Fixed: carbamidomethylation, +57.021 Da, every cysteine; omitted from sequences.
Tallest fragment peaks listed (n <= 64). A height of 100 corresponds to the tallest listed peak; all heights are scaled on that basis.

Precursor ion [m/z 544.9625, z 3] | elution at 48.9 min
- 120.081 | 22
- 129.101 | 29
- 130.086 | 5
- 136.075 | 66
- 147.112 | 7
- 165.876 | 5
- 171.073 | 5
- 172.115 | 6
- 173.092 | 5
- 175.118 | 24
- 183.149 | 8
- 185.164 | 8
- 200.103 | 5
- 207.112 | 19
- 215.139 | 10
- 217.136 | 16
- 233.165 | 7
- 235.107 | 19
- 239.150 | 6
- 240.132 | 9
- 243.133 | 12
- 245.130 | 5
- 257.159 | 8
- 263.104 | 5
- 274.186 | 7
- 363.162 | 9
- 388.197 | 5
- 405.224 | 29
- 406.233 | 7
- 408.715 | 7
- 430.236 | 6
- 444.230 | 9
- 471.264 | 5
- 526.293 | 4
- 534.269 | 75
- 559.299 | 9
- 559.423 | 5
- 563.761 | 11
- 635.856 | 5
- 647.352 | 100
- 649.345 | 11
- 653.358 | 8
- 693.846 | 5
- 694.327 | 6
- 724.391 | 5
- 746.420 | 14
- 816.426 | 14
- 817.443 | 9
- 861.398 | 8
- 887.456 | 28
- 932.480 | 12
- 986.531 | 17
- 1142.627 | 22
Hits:
1. YAQKPIDAVIEMVR (99%)
Mods: none; Formula: C73H121N19O21S; Theoretical neutral mass: 1631.8705 Da; Share of listed intensity explained: 68%; Source protein: Staphylococcal nuclease domain-containing protein 1 (tsn-1, Q19328); Observed mass: 1631.866 Da
Assignments:
y5 647.352
y4 534.269
Y immonium 136.075
y3 405.224
b8 887.456
y1 175.118
y10 1142.627
a2 207.112
b2 235.107
b9 986.531
y6 746.420
b7 816.426
internal IE 243.133
y8 932.480
internal IE-CO 215.139
b8++ 444.230
b3 363.162
y2-NH3 257.159
b7++ 408.715
y2 274.186
y11++ 635.856
y3-NH3 388.197
internal AQ 200.103

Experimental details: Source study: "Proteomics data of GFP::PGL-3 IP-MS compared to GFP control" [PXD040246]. The sample was obtained from Caenorhabditis elegans. Experimental condition: material: embryos; treatment: heat stress (26 °C); extract: GFP-Trap immunoprecipitation. enzyme=trypsin. Measured on Orbitrap Exploris 480 (HCD).